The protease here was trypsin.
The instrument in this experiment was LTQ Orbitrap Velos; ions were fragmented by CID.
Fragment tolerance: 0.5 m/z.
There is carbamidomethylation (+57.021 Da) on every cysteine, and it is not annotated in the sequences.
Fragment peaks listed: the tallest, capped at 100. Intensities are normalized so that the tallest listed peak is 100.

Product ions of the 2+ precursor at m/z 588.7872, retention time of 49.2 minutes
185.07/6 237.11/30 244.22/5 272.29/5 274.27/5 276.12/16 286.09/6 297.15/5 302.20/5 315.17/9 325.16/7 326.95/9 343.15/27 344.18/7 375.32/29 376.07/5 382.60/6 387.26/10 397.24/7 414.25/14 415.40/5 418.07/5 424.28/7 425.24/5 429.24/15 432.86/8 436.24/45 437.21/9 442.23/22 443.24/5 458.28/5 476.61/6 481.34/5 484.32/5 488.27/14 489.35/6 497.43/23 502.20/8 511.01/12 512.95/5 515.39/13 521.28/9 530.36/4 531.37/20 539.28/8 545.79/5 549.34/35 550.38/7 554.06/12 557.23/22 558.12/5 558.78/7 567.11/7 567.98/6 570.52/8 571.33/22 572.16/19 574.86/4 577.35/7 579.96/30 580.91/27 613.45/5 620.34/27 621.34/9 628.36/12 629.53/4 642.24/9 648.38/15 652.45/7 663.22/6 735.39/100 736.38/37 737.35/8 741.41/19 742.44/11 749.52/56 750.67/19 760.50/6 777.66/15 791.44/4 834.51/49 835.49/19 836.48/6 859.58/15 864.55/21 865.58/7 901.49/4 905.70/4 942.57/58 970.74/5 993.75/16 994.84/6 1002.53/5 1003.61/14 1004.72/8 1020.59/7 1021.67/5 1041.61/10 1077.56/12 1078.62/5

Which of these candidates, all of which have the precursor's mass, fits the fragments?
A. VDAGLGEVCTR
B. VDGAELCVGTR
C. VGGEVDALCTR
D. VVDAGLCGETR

C, sequence VGGEVDALCTR. Tally of matched b and y ions: 14 for A, 11 for B, 18 for C and 8 for D.

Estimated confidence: very strong, 99%
Ions assigned: y6 at 735.39, y7 at 834.51, y3 at 436.24, y6 isotope at 736.38, y4 at 549.34, p-H2O++ at 579.96, b4 at 343.15, y5 at 620.34, b5 at 442.23, b6 at 557.23, b8 at 741.41, y7 isotope at 835.49, y2 at 276.12, a5 at 414.25, y10 at 1077.56, y9++ at 511.01, b7 at 628.36, b8 isotope at 742.44, y5 isotope at 621.34, a4 at 315.17, y3 isotope at 437.21, b6-H2O or y10++ at 539.28, b5-H2O at 424.28, b4-H2O at 325.16, y9 at 1020.59, y4 isotope at 550.38, b6 isotope at 558.12, b5 isotope at 443.24, y9 isotope at 1021.67, y10 isotope at 1078.62, b7 isotope at 629.53, b9 at 901.49